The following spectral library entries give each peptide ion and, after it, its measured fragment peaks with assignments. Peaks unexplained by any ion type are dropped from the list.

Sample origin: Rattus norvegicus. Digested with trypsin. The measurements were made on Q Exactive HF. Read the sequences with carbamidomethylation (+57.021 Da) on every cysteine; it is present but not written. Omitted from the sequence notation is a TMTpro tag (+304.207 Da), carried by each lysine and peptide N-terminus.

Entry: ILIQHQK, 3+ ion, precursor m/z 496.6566
110.071; 1.000 [imm(H)]
266.125; 0.075 [internal-QH]
305.214; 0.145 [cleaved tag]
390.303; 0.102 [a(1)]
418.298; 0.440 [b(1)]
451.319; 0.514 [y(1)]
503.388; 0.033 [a(2)]
519.325; 0.032 [b(6) 2+]
531.382; 0.824 [b(2)]
561.369; 0.050 [y(2)-H2O]
562.351; 0.172 [y(2)-NH3]
579.378; 0.408 [y(2)]
616.471; 0.063 [a(3)]
644.466; 0.544 [b(3)]
716.437; 0.410 [y(3)]
744.530; 0.059 [a(4)]
772.525; 0.498 [b(4)]
826.485; 0.027 [y(4)-H2O]
827.469; 0.127 [y(4)-NH3]
844.495; 0.042 [y(4)]
909.583; 0.090 [b(5)]
957.580; 0.043 [y(5)]
1070.663; 0.047 [y(6)]
1487.957; 0.073 [prec]
Posterior probability: 99%